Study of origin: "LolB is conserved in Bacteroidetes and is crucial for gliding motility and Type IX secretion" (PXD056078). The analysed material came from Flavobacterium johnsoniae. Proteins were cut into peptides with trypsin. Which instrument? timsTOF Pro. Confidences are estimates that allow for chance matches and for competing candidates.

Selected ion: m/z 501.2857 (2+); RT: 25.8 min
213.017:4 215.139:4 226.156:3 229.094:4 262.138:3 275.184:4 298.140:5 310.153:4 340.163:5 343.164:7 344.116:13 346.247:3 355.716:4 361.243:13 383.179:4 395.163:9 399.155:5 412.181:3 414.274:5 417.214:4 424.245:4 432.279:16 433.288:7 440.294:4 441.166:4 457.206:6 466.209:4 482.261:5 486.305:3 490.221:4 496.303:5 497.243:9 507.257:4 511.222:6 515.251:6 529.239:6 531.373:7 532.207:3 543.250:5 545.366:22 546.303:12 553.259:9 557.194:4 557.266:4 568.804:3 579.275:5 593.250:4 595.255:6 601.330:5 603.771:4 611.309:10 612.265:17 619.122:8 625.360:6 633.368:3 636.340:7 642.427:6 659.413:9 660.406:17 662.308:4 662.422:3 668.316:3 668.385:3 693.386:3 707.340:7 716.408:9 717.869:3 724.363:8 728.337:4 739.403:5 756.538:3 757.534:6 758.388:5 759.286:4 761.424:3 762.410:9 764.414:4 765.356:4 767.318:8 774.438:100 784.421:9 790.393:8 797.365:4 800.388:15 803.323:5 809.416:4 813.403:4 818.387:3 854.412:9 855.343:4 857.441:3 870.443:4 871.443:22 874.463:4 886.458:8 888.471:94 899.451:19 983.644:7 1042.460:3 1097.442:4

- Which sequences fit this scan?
  1. LNDNIATLK (prob. 99%)

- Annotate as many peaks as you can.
  343.16 -> b3, 361.24 -> y3, 414.27 -> y4-H2O, 432.28 -> y4, 457.21 -> b4, 545.37 -> y5, 553.26 -> b5-NH3, 659.41 -> y6, 724.36 -> b7-H2O, 774.44 -> y7, 871.44 -> y8-NH3, 888.47 -> y8

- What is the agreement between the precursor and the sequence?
  Computed m/z 501.2849, giving +1.5 ppm error.

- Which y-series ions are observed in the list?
  y3, y4, y5, y6, y7 and y8.

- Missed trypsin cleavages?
  Missed sites: 0.